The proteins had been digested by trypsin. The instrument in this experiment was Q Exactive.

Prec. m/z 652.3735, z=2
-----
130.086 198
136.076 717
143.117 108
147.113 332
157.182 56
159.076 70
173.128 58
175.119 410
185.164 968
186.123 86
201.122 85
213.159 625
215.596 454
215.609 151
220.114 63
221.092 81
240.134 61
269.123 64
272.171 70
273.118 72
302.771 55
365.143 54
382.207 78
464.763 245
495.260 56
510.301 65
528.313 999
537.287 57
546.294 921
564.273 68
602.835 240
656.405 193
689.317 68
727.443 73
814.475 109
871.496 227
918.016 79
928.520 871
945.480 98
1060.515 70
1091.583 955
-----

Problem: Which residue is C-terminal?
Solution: Residue: lysine (K).

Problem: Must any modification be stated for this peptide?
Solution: No, none.

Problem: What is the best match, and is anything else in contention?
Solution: VLYGGSAKPGNIK (99%)

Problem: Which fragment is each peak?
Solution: 147.113 y1 | 528.313 y5 | 656.405 y6 | 727.443 y7 | 814.475 y8 | 871.496 y9 | 928.520 y10 | 464.763 y10(2+) | 1091.583 y11 | 546.294 y11(2+) | 602.835 y12(2+) | 213.159 b2 | 130.086 y1-NH3 | 537.287 y11-H2O(2+) | 185.164 a2 | 159.076 int SA | 221.092 int YG | 269.123 int PGN | 273.118 int GGSA | 365.143 int YGGS | 382.207 int PGNI | 136.076 immonium Y

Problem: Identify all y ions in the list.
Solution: y1, y5, y6, y7, y8, y9, y10, y11 and y12.

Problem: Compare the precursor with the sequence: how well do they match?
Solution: The theoretical value, m/z 652.3721, yields a relative error of +2.2 ppm.